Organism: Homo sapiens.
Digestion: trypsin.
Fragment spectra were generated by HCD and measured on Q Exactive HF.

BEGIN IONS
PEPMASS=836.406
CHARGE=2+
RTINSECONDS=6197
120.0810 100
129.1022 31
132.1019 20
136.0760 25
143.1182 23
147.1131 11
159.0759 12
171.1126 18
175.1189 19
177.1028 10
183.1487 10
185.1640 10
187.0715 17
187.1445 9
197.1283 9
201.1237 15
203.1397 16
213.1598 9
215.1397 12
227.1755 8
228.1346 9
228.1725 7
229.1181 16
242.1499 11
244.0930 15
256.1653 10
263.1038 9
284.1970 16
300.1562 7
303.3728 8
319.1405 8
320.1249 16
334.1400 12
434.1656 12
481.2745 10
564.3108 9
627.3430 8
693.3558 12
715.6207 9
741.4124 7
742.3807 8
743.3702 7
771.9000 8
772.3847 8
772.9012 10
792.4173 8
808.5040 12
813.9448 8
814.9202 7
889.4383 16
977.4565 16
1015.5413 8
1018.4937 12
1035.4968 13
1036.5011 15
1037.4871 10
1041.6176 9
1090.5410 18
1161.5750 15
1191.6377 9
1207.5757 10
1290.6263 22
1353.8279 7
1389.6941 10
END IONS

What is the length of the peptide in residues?
Number of residues: 16.

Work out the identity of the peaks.
imm(F)	120.0810
y1+	132.1019
a2+	143.1182
b2+	171.1126
y2+	203.1397
b3+	228.1346
y3-H2O+	300.1562
int FNG	319.1405
int GFD	320.1249
int FDA	334.1400
int NGFD	434.1656
b6-H2O+	481.2745
b7+	627.3430
b8+	742.3807
b9+	889.4383
b10-H2O+	1018.4937
b10+	1036.5011
b12+	1207.5757

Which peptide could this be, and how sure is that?
AVGGTLQDFFNGFDAL
Confidence: 99%

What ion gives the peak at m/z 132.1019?
Assignment for m/z 132.1019: y1+, i.e. the last residue (L), charge 1+.

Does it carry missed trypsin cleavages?
None.

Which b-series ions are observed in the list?
b2, b3, b7, b8, b9, b10 and b12.